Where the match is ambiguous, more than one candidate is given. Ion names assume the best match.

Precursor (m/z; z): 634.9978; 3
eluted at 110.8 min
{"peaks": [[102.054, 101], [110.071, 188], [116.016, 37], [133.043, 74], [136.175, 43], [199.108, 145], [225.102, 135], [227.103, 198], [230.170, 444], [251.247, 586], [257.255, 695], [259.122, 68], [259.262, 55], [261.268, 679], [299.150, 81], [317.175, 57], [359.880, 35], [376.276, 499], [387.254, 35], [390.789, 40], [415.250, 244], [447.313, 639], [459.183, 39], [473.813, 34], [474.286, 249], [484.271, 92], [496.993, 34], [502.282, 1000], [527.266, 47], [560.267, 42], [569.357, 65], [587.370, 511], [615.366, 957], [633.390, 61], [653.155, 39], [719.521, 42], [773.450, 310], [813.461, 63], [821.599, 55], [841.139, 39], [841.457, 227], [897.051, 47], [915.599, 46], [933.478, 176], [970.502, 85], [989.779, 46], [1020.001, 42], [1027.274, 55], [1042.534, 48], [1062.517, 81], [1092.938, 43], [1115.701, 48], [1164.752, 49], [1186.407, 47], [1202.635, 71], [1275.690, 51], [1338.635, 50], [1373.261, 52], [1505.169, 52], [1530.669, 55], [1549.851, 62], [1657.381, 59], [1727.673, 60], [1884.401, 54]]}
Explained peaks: 376.28 y1, 447.31 y2, 633.39 y3, 773.45 y5, 933.48 y6, 1062.52 y7, 415.25 b2, 502.28 b3, 615.37 b4, 841.46 b6, 970.50 b7, 484.27 b3-H2O, 387.25 a2, 474.29 a3, 587.37 a4, 813.46 a6, 199.11 int(PE-CO), 227.10 int(PE), 102.05 imm(E), 133.04 imm(C(cam)), 230.17 cleaved tag
ID: (tmt)-GQSLPEEC(cam)GT(-h2o)WAK(tmt), probable, 90%
Elemental formula: C78[13C]8H133N19[15N]2O25S | Precursor mass error: +0.2 ppm | Bond coverage: 9 of 12 | Measured neutral mass: 1901.972 Da | Stretches of unproven order: G1-Q2, P5-E6, G9-T10

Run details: Taxon: Mytilus galloprovincialis. Recorded for this sample: run type: fraction series; material: gills; mixed conditions: control, solvent control (acetone) and TDCPP 10 µg/L at 7 and 28 days; extract: high pH reversed-phase peptide fraction; fraction: fraction 4. Peptides were generated by digestion with trypsin. Recorded on LTQ Orbitrap Elite.